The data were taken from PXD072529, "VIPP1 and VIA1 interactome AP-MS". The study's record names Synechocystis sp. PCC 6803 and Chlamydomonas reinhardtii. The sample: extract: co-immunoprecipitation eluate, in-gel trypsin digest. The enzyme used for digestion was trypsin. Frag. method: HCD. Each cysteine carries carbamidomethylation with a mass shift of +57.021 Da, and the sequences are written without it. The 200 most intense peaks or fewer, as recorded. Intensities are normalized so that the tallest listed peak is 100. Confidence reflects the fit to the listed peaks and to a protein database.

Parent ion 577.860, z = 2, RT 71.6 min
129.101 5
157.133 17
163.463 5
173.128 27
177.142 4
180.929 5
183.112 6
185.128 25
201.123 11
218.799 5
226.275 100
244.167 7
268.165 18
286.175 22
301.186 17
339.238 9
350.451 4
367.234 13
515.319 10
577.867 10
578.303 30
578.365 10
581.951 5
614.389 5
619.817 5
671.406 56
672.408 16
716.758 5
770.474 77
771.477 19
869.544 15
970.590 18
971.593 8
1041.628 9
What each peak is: 129.10 y1-H2O; 157.13 a2; 173.13 internal TV-CO; 183.11 internal TV-H2O; 185.13 b2; 201.12 internal TV; 244.17 y2; 268.17 b3-H2O; 286.18 b3; 301.19 y3; 367.23 b4-H2O; 515.32 y5; 614.39 y6; 671.41 y7; 672.41 y7 M+1; 770.47 y8; 771.48 y8 M+1; 869.54 y9; 970.59 y10; 971.59 y10 M+1; 1041.63 y11
Possible peptides:
  LATVVGVTIGPK, 99%
PTMs: none | Calculated mass: 1153.7071 Da | Intensity explained: 67% | Cleavages seen: 9 of 11 | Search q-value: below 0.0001 | Observed mass: 1153.705 Da | Residues whose order the peaks leave open: T8-I9, P11-K12